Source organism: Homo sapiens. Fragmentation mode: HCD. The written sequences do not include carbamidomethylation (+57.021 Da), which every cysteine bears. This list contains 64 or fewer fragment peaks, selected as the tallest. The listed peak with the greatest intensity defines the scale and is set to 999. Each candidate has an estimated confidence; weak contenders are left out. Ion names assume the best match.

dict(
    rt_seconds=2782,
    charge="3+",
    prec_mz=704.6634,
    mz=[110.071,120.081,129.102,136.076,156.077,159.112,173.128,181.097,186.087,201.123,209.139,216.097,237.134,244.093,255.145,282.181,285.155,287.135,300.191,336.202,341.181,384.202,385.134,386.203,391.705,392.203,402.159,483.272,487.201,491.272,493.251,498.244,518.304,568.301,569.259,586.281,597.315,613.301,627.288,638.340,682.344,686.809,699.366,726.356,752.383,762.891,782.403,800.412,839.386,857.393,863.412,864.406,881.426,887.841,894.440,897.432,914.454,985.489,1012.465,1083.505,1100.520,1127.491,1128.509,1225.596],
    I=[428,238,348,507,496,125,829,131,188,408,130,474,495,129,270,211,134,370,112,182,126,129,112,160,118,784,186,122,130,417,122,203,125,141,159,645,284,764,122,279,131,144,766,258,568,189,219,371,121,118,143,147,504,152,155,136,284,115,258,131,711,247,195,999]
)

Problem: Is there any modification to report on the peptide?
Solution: Nope.

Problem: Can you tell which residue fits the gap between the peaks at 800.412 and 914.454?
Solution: The interval measures 114.042 and matches asparagine (N), residue mass 114.043.

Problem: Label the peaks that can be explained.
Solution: immonium H (110.071), immonium F (120.081), y1+ (156.077), internal NA (186.087), internal TN (216.097), y2-H2O+ (237.134), internal NE (244.093), y2+ (255.145), internal TNA (287.135), internal VHV (336.202), b6-H2O++ (341.181), internal FVH (384.202), b7-H2O++ (391.705), y3+ (392.203), internal TNAD (402.159), internal FVHV (483.272), y4+ (491.272), b9++ (493.251), internal NFVH (498.244), b5-NH3+ (569.259), b5+ (586.281), y5+ (638.340), b6-NH3+ (682.344), b6+ (699.366), y6+ (752.383), b7-H2O+ (782.403), b7+ (800.412), y7-H2O+ (863.412), y7-NH3+ (864.406), y7+ (881.426), b8-NH3+ (897.432), b8+ (914.454), b9+ (985.489), y8+ (1012.465), b10+ (1100.520), y9+ (1127.491)

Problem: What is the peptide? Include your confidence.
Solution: KDNEVLTNADMENFVHVH (0.99)

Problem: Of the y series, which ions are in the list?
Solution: y1, y2, y3, y4, y5, y6, y7, y8 and y9.

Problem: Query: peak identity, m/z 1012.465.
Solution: Assignment for m/z 1012.465: y8+, i.e. the last 8 residues (MENFVHVH), charge 1+.

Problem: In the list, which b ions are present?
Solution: b5, b6, b7, b8, b9 and b10.